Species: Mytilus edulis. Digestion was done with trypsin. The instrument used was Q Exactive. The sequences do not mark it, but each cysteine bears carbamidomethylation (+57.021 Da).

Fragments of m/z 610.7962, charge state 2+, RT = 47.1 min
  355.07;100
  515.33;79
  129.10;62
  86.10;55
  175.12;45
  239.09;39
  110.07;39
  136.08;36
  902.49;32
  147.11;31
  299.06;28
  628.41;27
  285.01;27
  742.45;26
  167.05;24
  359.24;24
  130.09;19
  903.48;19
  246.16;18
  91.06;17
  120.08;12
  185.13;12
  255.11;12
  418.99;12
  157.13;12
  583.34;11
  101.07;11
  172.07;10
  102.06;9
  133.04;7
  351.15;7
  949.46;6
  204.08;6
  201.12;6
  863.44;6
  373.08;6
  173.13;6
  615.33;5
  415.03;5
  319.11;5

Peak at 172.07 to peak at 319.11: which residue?
That is a gap of 147.04, so it matches methionine (M) with oxidation (residue mass 147.04).

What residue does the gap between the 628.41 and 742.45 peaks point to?
The separation is 114.04, consistent with asparagine (N) at residue mass 114.04.

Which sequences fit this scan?
GNM(ox)CNIGVIAR
Confidence: firm, 99%
Other contenders: none

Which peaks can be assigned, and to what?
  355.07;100 [n/a]
  515.33;79 [y5]
  129.10;62 [n/a]
  86.10;55 [imm L/I]
  175.12;45 [y1]
  239.09;39 [n/a]
  110.07;39 [n/a]
  136.08;36 [n/a]
  902.49;32 [y8]
  147.11;31 [n/a]
  299.06;28 [n/a]
  628.41;27 [y6]
  285.01;27 [n/a]
  742.45;26 [y7]
  167.05;24 [n/a]
  359.24;24 [y3]
  130.09;19 [n/a]
  903.48;19 [n/a]
  246.16;18 [y2]
  91.06;17 [n/a]
  120.08;12 [n/a]
  185.13;12 [n/a]
  255.11;12 [b3-64]
  418.99;12 [n/a]
  157.13;12 [n/a]
  583.34;11 [n/a]
  101.07;11 [n/a]
  172.07;10 [b2]
  102.06;9 [n/a]
  133.04;7 [imm C(cam)]
  351.15;7 [n/a]
  949.46;6 [n/a]
  204.08;6 [n/a]
  201.12;6 [n/a]
  863.44;6 [n/a]
  373.08;6 [n/a]
  173.13;6 [n/a]
  615.33;5 [n/a]
  415.03;5 [n/a]
  319.11;5 [b3]

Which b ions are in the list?
b2 and b3.

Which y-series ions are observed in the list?
y1, y2, y3, y5, y6, y7 and y8.